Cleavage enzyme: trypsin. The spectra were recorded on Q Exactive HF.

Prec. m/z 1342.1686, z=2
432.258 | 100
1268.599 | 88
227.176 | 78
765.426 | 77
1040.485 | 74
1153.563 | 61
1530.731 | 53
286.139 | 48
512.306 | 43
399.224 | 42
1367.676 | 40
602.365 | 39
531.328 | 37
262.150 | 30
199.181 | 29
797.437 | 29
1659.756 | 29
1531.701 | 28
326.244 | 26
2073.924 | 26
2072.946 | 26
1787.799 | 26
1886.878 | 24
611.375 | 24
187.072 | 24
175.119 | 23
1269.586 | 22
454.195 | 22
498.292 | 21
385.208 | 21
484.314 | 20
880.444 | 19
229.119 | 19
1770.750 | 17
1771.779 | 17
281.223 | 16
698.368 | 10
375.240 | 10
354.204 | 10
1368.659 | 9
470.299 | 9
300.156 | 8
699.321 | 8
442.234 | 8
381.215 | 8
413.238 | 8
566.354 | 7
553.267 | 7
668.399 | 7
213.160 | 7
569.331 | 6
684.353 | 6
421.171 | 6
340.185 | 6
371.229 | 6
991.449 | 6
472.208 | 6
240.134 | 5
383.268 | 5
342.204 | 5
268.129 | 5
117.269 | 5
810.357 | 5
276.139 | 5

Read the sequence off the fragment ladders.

Neutral mass 2682.323 Da (precursor m/z 1342.1686, 2+).

y ladder, starting at 19.018 for water plus a proton, read from the C-terminus:
y1 175.119: +156.101 = R
y2 262.150: +87.031 = S
y3 375.240: +113.090 = L/I
y4 432.258: +57.018 = G
y5 531.328: +99.070 = V
y6 602.365: +71.037 = A
y7 765.426: +163.061 = Y
y8 880.444: +115.018 = D
y9 1040.485: +160.041 = C(+57.02)
y10 1153.563: +113.078 = L/I
y11 1268.599: +115.036 = D
y12 1367.676: +99.077 = V
y13 1530.731: +163.055 = Y
y14 1659.756: +129.025 = E
y15 1787.799: +128.043 = Q
y16 1886.878: +99.079 = V
y(n) 2072.946: +186.068 = tentatively W, or A + D, or E + G, order unknown
Last y ion to MH+: 610.38 = a gap of unknown composition

b series, N-terminal end first, starting from the mass of a proton (1.007):
b2 227.176: +226.169 = possibly L/I + L/I
b3 326.244: +99.068 = V
b(n) 512.306: +186.062 = tentatively W, or A + D, or E + G, order unknown
b(n) 611.375: +99.069 = V
b(n) 668.399: +57.024 = G
b(n) 797.437: +129.038 = E

These singly charged ions give only part of the sequence: (226.169 Da)V(186.062 Da)VGEVQEYVDLC[Carbamidomethyl]DYAVGLSR. L = Leu or Ile.

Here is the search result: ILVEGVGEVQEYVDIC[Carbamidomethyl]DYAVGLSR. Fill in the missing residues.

IL weighs 226.168, for the gap of 226.169.
EG weighs 186.064, for the gap of 186.062.
Its calculated mass is 2682.321 Da, and the precursor gives 2682.323.

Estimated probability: 99%
Peak annotations: y(1) (175.119), int(EG) (187.072), a(2) (199.181), int(LV) (213.160), b(2) (227.176), int(VE) (229.119), y(2) (262.150), int(VEG-H2O) (268.129), int(VEG) (286.139), b(3) (326.244), int(LVE) (342.204), y(3) (375.240), int(VEGV) (385.208), int(LVEG) (399.224), int(QEY) (421.171), y(4) (432.258), a(5) (484.314), b(5) (512.306), y(5) (531.328), y(6) (602.365), b(6) (611.375), b(7) (668.399), y(7) (765.426), b(8) (797.437), y(8) (880.444), y(9) (1040.485), y(10) (1153.563), y(11) (1268.599), y(12) (1367.676), y(13) (1530.731), y(14) (1659.756), y(15) (1787.799), y(16) (1886.878), y(18) (2072.946)